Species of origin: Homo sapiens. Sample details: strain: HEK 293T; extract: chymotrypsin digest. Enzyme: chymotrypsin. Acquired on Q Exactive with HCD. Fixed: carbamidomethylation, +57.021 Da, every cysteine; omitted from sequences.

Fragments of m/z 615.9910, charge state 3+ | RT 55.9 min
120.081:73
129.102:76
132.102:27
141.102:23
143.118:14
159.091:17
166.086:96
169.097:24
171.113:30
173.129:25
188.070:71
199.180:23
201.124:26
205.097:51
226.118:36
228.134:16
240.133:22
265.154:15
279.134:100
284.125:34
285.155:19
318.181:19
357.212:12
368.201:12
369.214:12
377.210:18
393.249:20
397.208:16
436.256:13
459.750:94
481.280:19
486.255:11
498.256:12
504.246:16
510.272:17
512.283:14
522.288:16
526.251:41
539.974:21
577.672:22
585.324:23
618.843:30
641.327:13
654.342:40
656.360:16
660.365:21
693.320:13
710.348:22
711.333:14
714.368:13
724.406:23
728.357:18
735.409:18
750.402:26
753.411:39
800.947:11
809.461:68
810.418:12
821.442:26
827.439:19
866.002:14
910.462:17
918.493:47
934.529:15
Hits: {"IGNLNESVTPADLEKVF": 0.99}
PTMs: none | Chemical formula: C82H132N20O28 | Calculated mass: 1844.9520 Da | Bonds covered: 13 of 16 | From protein: Insulin-like growth factor 2 mRNA-binding protein 1 (IGF2BP1, Q9NZI8) | Protein positions: 6-22 | Observed mass: 1844.951 Da | Stretches of unproven order: I1-G2, L4-N5, D12-L13
Peak identities:
mz,ion
120.08,Imm-F
143.12,a2+
166.09,y1+
171.11,b2+
265.15,y2+
284.13,int PAD
285.16,b3+
357.21,int EKV
369.21,int VTPA
393.25,y3+
397.21,int PADL
459.75,y8++
486.26,int DLEK
510.27,y9++
512.28,b5+
522.29,y4+
526.25,int PADLE
641.33,b6+
654.34,int PADLEK
710.35,b7-H2O+
711.33,b7-NH3+
728.36,b7+
750.40,y6+
821.44,y7+
910.46,b9-H2O+
918.49,y8+